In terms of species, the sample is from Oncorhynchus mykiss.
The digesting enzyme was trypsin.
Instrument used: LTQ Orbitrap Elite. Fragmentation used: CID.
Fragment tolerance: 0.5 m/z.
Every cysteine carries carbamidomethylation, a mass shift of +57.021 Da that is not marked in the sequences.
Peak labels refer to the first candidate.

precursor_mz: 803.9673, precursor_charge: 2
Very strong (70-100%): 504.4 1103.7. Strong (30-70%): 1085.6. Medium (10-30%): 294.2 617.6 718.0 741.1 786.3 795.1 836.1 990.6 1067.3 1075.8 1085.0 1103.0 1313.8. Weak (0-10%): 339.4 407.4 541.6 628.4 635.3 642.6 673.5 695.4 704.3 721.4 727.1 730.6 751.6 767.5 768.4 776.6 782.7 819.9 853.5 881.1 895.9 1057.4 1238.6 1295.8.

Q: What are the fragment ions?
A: 294.2 (y2+ +KF) | 407.4 (y3+ +I) | 504.4 (y4+ +P) | 628.4 (b7+) | 990.6 (b10+ +QFS) | 1103.7 (b11+ +I) | 1313.8 (b13+ +PI) | 1085.6 (b11-H2O+) | 1295.8 (b13-H2O+) | 617.6 (y5+ or y11++) | 795.1 (p-H2O++)

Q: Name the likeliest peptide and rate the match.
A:
#1 LTSALAAQFSIPIKF	0.99